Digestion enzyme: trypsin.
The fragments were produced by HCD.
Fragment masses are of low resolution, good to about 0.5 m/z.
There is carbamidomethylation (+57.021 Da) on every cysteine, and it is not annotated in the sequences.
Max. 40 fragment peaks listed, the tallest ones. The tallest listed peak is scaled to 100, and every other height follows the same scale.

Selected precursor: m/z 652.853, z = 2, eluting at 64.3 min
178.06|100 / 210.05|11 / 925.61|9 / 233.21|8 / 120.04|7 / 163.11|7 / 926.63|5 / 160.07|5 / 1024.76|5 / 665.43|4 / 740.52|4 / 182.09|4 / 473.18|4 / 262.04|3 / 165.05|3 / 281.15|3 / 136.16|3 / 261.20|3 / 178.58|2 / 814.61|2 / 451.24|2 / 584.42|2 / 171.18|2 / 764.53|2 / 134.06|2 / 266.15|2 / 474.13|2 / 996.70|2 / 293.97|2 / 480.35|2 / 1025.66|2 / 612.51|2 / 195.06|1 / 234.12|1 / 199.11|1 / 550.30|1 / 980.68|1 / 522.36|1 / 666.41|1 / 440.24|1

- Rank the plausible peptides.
  FLTIHQGQVVY (99%)

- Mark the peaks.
  182.09 (y1); 281.15 (y2); 261.20 (b2); 612.51 (b5); 740.52 (b6); 925.61 (b8); 1024.76 (b9); 233.21 (a2); 584.42 (a5); 136.16 (immonium Y); 1025.66 (b9 M+1)

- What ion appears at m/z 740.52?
  What appears at m/z 740.52 is b6, namely the first 6 residues (FLTIHQ), charge 1+.